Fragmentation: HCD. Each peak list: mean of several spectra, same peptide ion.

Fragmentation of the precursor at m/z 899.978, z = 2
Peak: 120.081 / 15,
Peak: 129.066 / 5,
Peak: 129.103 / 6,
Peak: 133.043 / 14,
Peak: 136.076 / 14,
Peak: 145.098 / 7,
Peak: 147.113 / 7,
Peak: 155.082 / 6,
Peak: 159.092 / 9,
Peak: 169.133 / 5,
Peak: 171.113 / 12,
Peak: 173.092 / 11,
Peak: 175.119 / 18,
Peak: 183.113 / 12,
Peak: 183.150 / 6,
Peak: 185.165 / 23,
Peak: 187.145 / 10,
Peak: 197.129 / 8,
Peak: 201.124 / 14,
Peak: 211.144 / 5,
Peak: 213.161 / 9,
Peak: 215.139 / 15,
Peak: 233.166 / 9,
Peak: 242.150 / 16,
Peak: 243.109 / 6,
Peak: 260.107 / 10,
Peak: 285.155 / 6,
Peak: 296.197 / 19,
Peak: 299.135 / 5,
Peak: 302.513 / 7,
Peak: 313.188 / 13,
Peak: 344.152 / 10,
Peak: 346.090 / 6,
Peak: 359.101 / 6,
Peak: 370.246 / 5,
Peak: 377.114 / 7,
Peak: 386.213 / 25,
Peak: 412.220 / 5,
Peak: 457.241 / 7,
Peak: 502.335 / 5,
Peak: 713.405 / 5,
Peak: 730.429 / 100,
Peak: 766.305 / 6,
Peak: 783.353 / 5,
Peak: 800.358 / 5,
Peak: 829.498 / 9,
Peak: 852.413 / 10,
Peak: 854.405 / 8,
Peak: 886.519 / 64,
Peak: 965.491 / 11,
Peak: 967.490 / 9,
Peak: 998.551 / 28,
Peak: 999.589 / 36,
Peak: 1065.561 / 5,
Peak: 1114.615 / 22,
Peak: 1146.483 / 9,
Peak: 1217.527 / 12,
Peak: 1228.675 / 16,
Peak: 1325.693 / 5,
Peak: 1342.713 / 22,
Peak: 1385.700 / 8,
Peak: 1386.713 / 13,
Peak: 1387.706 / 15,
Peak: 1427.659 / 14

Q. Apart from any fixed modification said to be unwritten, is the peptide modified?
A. No.

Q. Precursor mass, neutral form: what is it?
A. 1797.941 Da, from (m/z − 1.00728) × 2.

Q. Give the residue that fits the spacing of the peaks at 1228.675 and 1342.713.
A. The observed gap, 114.038, agrees with the residue mass of asparagine (N), 114.043.

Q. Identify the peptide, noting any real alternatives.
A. TAGNLNNDIGVPMTLLR (prob. 99%)

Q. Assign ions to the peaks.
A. 129.066 -> internal AG, 145.098 -> a2, 155.082 -> b2-H2O, 169.133 -> internal VP-CO, 171.113 -> internal IG, 173.092 -> b2, 175.119 -> y1, 187.145 -> internal TL-CO, 197.129 -> internal VP, 215.139 -> internal TL, 243.109 -> internal AGN, 285.155 -> internal GNL, 344.152 -> b4, 457.241 -> b5, 502.335 -> y4, 713.405 -> y6-NH3, 730.429 -> y6, 800.358 -> b8, 829.498 -> y7, 886.519 -> y8, 1228.675 -> y11, 1325.693 -> y12-NH3, 1342.713 -> y12

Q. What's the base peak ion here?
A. The annotation at m/z 730.429 is y6, which stands for the last 6 residues (PMTLLR), charge 1+.